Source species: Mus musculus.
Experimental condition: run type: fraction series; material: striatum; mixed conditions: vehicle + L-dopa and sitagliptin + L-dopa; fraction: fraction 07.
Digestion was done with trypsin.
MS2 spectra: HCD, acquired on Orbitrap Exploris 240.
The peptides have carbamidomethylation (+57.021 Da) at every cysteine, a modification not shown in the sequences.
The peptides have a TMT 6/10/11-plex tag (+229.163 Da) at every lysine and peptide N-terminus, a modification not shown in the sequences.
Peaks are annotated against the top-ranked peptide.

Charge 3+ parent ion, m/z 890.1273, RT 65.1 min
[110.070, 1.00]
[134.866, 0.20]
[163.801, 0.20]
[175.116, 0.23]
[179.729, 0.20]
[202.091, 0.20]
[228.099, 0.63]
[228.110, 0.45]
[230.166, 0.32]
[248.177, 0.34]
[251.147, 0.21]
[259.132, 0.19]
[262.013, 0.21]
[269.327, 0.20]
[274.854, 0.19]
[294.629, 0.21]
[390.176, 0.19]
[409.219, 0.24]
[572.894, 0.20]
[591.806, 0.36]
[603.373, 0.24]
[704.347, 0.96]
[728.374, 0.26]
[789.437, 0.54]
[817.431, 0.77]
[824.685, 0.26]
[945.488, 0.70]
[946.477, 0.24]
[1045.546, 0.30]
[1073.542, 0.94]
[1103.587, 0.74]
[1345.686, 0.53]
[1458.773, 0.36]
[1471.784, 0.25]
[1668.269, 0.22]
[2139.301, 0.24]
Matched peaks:
110.070: imm H
175.116: y1
230.166: tag ion
251.147: int HL
603.373: y5
704.347: b5
789.437: a6
817.431: b6
945.488: b7
1045.546: a8
1073.542: b8
1103.587: y10
1345.686: y12
1458.773: y13
Leading candidate: GSLCGLQQHLNQGTNVETITLR (fairly confident)
Mods: only the fixed ones
Molecular formula: C109[13C]4H191N34[15N]O37S
Precursor error: -13.7 ppm
Share of listed intensity explained: 58%
Bonds covered: 9 of 21
Protein's organism: Mus musculus
Measured neutral mass: 2667.360 Da
Residues the ladder does not order: G1-G5, N11-Q12, G13-E17, T18-L21